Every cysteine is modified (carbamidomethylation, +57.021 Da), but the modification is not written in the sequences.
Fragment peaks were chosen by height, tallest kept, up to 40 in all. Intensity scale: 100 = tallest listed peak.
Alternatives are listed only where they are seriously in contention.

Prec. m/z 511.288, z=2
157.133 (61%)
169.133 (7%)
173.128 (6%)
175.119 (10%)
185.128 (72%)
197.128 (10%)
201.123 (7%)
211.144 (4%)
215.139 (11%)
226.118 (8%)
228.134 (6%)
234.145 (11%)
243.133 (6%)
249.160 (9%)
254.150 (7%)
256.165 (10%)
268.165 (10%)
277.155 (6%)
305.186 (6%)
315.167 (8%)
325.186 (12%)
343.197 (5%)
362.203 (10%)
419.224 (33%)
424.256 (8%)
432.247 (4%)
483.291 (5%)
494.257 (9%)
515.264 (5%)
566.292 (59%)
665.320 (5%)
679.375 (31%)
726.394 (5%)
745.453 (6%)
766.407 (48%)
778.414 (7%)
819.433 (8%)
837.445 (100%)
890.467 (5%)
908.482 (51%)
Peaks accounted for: [(157.133, "a2+"), (173.128, "int(SL-CO)"), (185.128, "b2+"), (201.123, "int(SL)"), (234.145, "y2+"), (256.165, "b3+"), (325.186, "b4-H2O+"), (343.197, "b4+"), (362.203, "y4+"), (419.224, "y5+"), (566.292, "y6+"), (679.375, "y7+"), (766.407, "y8+"), (819.433, "y9-H2O+"), (837.445, "y9+"), (890.467, "y10-H2O+"), (908.482, "y10+")]
Interpretation: LAASLFGGASK, probability 99%
Mods: none | Chemical formula: C46H76N12O14 | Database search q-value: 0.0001 | Neutral mass: 1020.561 Da | Residues whose order the peaks leave open: G8-A9, S10-K11

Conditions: Organism(s): Nicotiana benthamiana. Experimental condition: material: leaf; treatment: biotin labelling; extract: streptavidin enrichment of biotinylated proteins. Proteins were cut into peptides with trypsin. Acquired on Q Exactive with HCD.